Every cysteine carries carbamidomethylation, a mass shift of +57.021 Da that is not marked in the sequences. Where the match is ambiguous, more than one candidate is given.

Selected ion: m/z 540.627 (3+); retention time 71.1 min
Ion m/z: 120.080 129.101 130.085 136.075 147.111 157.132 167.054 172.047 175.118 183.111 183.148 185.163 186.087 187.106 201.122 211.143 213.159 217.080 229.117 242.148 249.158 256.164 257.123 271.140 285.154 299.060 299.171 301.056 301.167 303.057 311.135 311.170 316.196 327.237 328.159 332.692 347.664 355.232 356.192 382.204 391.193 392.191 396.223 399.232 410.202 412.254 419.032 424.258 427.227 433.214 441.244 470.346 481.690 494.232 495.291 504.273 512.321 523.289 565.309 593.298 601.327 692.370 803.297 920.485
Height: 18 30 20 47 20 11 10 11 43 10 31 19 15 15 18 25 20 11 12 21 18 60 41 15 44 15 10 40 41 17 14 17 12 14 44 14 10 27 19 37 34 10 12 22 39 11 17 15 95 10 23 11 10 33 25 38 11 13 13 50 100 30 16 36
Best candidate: DLQHVVLDVPLSER
Confidence in the match: almost certain
Calculated monoisotopic mass: 1618.8679 Da
Explained intensity: 28%
Order not fixed by the main ion series: D1-L2, Q3-H4, L7-D8, S12-E13
Peak assignments:
175.118,y1
201.122,a2
229.117,b2
301.167,y5++
391.193,y3
494.232,b4
504.273,y4
565.309,a5
593.298,b5
601.327,y5
692.370,b6
920.485,b8

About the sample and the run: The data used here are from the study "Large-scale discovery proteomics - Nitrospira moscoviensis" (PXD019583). Organism(s): Nitrospira moscoviensis. Sample conditions: run type: fraction series; strain: M-1; genome: NZ_CP011801.1; material: cells; medium: NOB mineral salts medium with nitrite; setting: membrane bioreactor, steady state; extract: soluble protein fraction, high pH reversed-phase fractionated; fraction: high pH fraction 4. Proteins were cut into peptides with trypsin. The experiment used Q Exactive as its mass spectrometer.